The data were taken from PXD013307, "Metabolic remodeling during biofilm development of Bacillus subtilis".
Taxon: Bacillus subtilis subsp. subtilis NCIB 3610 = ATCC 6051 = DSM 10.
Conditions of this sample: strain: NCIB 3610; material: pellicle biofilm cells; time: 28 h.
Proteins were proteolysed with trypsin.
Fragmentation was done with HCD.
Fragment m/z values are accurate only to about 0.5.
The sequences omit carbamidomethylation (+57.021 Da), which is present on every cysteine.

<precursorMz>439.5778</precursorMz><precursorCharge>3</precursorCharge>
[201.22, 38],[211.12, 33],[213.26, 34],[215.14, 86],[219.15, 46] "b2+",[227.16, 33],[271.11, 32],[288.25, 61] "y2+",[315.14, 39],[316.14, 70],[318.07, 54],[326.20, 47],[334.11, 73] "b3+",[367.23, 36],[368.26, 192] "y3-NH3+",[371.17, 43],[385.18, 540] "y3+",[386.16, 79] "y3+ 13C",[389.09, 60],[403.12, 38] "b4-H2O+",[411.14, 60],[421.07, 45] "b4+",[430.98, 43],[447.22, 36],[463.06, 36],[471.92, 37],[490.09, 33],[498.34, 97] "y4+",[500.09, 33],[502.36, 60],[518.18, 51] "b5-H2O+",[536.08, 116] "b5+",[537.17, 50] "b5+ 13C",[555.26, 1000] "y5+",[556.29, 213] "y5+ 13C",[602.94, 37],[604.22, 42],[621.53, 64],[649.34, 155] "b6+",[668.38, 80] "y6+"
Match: FADSDLIGLPIR [99%]
PTMs: none
Molecular formula: C60H97N15O18
Monoisotopic mass: 1315.7136 Da
Matched intensity: 72%
Source protein: Proline--tRNA ligase (proS, O31755)
Position in protein: 516-527
Observed mass: 1315.712 Da
Order not fixed by the main ion series: F1-A2, I11-R12